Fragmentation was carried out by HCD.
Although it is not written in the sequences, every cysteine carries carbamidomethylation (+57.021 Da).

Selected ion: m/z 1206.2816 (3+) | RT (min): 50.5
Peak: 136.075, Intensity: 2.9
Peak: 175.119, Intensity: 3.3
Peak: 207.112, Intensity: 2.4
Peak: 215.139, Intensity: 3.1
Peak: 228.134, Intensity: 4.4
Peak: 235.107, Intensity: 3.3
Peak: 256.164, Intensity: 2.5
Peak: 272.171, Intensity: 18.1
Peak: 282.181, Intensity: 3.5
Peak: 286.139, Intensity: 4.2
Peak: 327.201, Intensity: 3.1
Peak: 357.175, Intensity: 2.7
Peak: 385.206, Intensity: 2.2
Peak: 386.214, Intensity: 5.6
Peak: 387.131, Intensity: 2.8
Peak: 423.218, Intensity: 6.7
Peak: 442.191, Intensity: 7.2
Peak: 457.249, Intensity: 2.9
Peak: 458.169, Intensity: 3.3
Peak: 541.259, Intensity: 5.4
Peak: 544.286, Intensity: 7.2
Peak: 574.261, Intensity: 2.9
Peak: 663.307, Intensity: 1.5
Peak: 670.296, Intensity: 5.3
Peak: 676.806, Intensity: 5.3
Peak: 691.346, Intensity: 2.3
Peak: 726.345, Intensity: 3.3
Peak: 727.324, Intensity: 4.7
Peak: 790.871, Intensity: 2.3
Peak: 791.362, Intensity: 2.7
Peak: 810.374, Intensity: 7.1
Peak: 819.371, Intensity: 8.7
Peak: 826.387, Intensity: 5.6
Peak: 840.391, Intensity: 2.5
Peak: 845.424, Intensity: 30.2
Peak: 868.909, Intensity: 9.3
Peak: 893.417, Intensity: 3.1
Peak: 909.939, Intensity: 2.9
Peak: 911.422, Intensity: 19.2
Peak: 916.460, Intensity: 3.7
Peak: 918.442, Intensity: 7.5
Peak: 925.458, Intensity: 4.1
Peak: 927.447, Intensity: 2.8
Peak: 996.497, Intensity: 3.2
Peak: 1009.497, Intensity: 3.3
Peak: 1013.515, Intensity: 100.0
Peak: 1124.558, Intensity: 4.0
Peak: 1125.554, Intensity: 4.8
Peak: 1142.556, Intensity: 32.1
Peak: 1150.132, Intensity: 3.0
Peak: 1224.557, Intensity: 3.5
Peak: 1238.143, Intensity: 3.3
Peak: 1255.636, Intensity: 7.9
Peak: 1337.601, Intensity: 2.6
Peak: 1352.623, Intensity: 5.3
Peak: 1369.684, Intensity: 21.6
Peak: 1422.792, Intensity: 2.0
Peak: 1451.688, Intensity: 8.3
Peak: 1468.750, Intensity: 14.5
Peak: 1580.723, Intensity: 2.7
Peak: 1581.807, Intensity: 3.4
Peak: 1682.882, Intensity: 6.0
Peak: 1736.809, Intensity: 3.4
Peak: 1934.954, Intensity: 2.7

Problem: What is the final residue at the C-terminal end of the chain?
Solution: R, arginine.

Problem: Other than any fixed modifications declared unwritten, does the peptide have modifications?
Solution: Nope.

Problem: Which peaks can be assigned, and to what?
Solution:
immonium Y	136.075
y1	175.119
a2	207.112
internal TL	215.139
internal QV	228.134
b2	235.107
internal GVV	256.164
y2	272.171
internal TPS	286.139
internal LVN	327.201
internal EQV	357.175
internal VEGV	385.206
y3	386.214
y8 2+	423.218
internal PSEQ	442.191
y4	457.249
internal PSEQV	541.259
y5	544.286
internal PGFSAN	574.261
b6	663.307
b12 2+	676.806
y6	691.346
b13 2+	726.345
b14 2+	790.871
b7	810.374
b15 2+	819.371
y8	845.424
b16 2+	868.909
b8-H2O	893.417
b17-NH3 2+	909.939
b8	911.422
y9	916.460
b17 2+	918.442
y10-NH3	996.497
b19-H2O 2+	1009.497
y10	1013.515
b21 2+	1124.558
y11	1142.556
b11	1224.557
b23 2+	1238.143
y12	1255.636
b12	1352.623
y13	1369.684
b13	1451.688
y14	1468.750
b14	1580.723
y16	1682.882
b16	1736.809
b18	1934.954

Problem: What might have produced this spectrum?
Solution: {"AYANDKFTPSEQVEGVVVTLVNLEPAPGFSANPR": "high"}

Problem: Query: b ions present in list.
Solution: b2, b6, b7, b8, b11, b12, b13, b14, b15, b16, b17, b18, b21 and b23.

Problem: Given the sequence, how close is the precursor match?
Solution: That is an error of +0.6 ppm, since the calculated m/z is 1206.2809.

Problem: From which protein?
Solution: Cartilage intermediate layer protein 2 (CILP2, Q8IUL8), residues 743 to 776.

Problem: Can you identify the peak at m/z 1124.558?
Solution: You are looking at b21 2+ at m/z 1124.558, which corresponds to the first 21 residues (AYANDKFTPSEQVEGVVVTLV), charge 2+.